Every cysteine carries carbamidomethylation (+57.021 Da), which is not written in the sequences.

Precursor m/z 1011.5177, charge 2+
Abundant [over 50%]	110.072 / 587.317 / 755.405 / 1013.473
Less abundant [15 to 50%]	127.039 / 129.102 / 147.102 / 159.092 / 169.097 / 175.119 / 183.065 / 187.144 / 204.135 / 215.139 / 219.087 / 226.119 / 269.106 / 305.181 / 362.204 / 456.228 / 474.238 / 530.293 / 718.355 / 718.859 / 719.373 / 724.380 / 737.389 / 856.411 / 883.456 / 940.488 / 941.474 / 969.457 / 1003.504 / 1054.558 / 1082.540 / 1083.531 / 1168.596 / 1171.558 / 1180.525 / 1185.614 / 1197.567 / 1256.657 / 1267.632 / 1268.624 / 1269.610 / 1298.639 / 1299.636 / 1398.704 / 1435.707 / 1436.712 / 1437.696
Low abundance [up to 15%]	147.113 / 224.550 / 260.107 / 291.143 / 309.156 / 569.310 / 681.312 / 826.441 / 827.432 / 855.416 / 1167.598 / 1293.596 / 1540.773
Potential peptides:
  TLMGAIHMNLGGAPAGPAGTGK (99%)
Modified residues: none
Calculated mass: 2021.0187 Da
Mass error: +1.1 ppm
Bond coverage: 16 of 21
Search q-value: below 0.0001
Neutral mass: 2021.021 Da
Residues whose order the peaks leave open: T1-L2, M3-A5, P14-A15, P17-A18
Matched peaks: y1 (147.113) | y2 (204.135) | y3 (305.181) | y4 (362.204) | y6 (530.293) | y9 (755.405) | y10 (826.441) | y11 (883.456) | y12 (940.488) | y14 (1167.598) | y15 (1298.639) | b2 (215.139) | b5 (474.238) | b6 (587.317) | b7 (724.380) | b8 (855.416) | b9 (969.457) | b10 (1082.540) | b13 (1267.632) | b15 (1435.707) | b15²⁺ (718.355) | y1-H2O (129.102) | y9-H2O (737.389) | b5-H2O (456.228) | b6-H2O (569.310) | a2 (187.144) | a9 (941.474) | a10 (1054.558) | internal AP (169.097) | internal GAP (226.119) | internal MGA (260.107) | internal HM (269.106) | imm H (110.072) | b15+i (1436.712)

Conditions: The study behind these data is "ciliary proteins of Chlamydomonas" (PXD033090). Taxon: Chlamydomonas reinhardtii. Experimental condition: strain: 21gr (CC-1690, mt+); genotype: wild type; material: cilia. Digestion protease: trypsin. The fragmentation method was HCD, and the measurements were made on Q Exactive HF.